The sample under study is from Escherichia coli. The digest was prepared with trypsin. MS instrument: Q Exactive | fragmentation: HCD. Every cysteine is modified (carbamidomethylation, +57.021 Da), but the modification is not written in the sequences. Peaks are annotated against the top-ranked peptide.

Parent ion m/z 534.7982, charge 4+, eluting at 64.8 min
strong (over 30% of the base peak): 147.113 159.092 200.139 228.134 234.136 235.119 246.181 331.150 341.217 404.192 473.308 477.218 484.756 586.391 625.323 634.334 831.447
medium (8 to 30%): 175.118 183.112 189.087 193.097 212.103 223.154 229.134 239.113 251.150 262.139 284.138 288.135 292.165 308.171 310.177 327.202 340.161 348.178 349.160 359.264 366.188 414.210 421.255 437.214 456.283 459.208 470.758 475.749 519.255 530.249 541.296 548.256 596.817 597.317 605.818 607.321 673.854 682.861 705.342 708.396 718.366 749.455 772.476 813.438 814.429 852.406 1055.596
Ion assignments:
  147.11 y1 +K
  246.18 y2 +V
  359.26 y3 +L
  473.31 y4 +N
  586.39 y5 +L
  772.48 y6 +W
  1055.60 y9 +EGP
  235.12 b2 +HP
  349.16 b3 +N
  477.22 b4 +Q
  239.11 b4²⁺
  548.26 b5 +A
  718.37 b7 +LG
  831.45 b8 +L
  484.76 b9²⁺ +H
  541.30 b10²⁺ +L
  605.82 b11²⁺ +E
  634.33 b12²⁺ +G
  682.86 b13²⁺ +P
  456.28 y4-NH3
  331.15 b3-H2O
  459.21 b4-H2O
  530.25 b5-H2O
  813.44 b8-H2O
  475.75 b9-H2O²⁺
  596.82 b11-H2O²⁺
  625.32 b12-H2O²⁺
  673.85 b13-H2O²⁺
  200.14 int. LN-CO
  212.10 int. PN
  223.15 int. LH-CO
  228.13 int. LN
  251.15 int. LH
  284.14 int. PW
  308.17 int. GLH
  327.20 int. NLV
  340.16 int. PNQ
  341.22 int. LNL
  414.21 int. WLN
  421.26 int. LGLH
  437.21 int. HLEG
  159.09 Imm-W
  597.32 b11-H2O²⁺ 13C
Sequence: HPNQALGLHLEGPWLNLVK, probability 99%
Modifications: none; Molecular formula: C99H154N28O25; Calculated mass: 2135.1640 Da; Precursor mass error: -0.1 ppm; Taxon: Escherichia coli; Neutral mass: 2135.164 Da